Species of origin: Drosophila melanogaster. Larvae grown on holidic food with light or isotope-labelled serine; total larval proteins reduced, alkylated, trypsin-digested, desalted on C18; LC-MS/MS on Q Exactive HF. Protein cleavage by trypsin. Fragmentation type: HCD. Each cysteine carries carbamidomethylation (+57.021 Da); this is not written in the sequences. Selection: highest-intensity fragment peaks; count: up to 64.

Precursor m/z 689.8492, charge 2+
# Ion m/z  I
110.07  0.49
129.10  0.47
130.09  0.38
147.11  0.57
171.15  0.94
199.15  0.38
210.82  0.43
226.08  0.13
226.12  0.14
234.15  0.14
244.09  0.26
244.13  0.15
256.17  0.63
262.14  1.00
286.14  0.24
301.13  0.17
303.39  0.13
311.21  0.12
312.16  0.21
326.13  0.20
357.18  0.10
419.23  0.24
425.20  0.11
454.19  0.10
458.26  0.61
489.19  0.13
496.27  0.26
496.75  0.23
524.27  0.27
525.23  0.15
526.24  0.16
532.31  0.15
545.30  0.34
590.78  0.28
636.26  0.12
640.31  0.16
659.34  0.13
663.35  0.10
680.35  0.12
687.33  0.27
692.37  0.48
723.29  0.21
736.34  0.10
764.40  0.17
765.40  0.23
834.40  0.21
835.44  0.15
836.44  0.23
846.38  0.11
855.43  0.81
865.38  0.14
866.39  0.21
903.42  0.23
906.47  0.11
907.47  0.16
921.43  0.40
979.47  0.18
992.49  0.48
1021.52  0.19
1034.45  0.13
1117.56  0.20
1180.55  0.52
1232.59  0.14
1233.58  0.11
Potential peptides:
* VVGMHYFSPVDK (confident, 99%)
Formula: C64H95N15O17S; Theoretical neutral mass: 1377.6751 Da; Mass error: +6.3 ppm; Explained intensity: 69%; Bond coverage: 10 of 11; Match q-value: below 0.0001; Source protein: Trifunctional enzyme subunit alpha, mitochondrial (Mtpalpha, Q9V397); Species: Drosophila melanogaster; Order taken from the database: P9-V10
Matched peaks:
immonium H: 110.07
y1-H2O: 129.10
y1-NH3: 130.09
y1: 147.11
a2: 171.15
b2: 199.15
y2-H2O: 244.13
b3: 256.17
y2: 262.14
internal-HY: 301.13
internal-PVD: 312.16
internal-GMH: 326.13
internal-VGMH: 425.20
y4: 458.26
internal-GMHY: 489.19
a5: 496.27
y8(2+): 496.75
b5: 524.27
y5: 545.30
y10(2+): 590.78
y11(2+): 640.31
a6: 659.34
b6: 687.33
y6: 692.37
b7: 834.40
y7: 855.43
b8-H2O: 903.42
b8: 921.43
y8: 992.49
b10: 1117.56
y10: 1180.55
b11: 1232.59